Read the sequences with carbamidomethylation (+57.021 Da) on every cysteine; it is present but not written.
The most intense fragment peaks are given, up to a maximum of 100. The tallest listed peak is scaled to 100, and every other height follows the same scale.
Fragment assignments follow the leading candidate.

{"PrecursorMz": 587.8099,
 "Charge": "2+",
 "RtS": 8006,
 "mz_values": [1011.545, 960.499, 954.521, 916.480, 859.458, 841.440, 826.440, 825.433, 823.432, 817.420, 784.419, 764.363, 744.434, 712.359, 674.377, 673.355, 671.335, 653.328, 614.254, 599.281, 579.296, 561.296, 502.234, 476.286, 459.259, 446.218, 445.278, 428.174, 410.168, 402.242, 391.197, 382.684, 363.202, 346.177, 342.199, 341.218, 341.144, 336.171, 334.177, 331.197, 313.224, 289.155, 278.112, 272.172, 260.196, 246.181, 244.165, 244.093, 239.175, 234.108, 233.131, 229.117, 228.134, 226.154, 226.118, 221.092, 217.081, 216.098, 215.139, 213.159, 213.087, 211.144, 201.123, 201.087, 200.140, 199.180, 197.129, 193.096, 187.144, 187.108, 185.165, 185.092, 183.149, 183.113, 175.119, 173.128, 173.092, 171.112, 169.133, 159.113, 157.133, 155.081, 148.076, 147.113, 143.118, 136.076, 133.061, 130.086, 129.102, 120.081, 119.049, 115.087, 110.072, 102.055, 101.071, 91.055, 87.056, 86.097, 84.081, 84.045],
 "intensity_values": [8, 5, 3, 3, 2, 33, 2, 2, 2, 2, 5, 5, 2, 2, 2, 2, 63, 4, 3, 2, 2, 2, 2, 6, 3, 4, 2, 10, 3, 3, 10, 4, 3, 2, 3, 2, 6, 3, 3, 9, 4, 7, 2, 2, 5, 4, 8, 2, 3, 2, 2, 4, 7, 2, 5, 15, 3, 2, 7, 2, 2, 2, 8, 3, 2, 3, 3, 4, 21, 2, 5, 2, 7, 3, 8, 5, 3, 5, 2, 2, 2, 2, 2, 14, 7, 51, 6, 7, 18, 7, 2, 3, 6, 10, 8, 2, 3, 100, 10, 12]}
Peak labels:
- 86.097: imm. L/I
- 671.335: y6
- 136.076: imm. Y
- 841.440: y8
- 129.102: y1-H2O
- 221.092: b2
- 147.113: y1
- 84.045: imm. Q-NH3
- 428.174: PQDS internal
- 84.081: imm. K-NH3
- 391.197: b4
- 331.197: y3
- 244.165: y2
- 101.071: imm. Q
- 1011.545: y10
- 183.149: LP-CO internal
- 228.134: GIG internal
- 143.118: GI-CO internal
- 130.086: y1-NH3
- 341.144: PQD internal
- 784.419: y7
- 171.112: GI internal
- 226.118: PQ internal
- 193.096: a2
- 653.328: y6-H2O
- 363.202: a4
- 954.521: y9
- 336.171: y6++
- 334.177: b3
- 244.093: QD internal
- 185.092: SP internal
- 226.154: y2-H2O
- 341.218: GIGL internal
- 211.144: LP internal
- 712.359: b7-NH3
- 579.296: p-NH3++
- 823.432: y8-H2O
- 216.098: QD-CO internal
Peptide call: YGIGLPQDSPK
Estimated probability: 99%
Mods: none | Molecular formula: C53H83N13O17 | Theoretical neutral mass: 1173.6030 Da | Error: +1.9 ppm | Cleavages seen: 8 of 10 | Protein match: Titin isoform X1 (ttn.2, A0AC58GHF7) | Position in protein: 17476-17486 | Organism: Danio rerio | Order not shown by the fragments: P6-D8

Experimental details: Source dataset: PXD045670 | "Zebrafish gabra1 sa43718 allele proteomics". The sample comes from Danio rerio. Proteolysis was carried out with trypsin. Measurements were performed with Q Exactive as the instrument.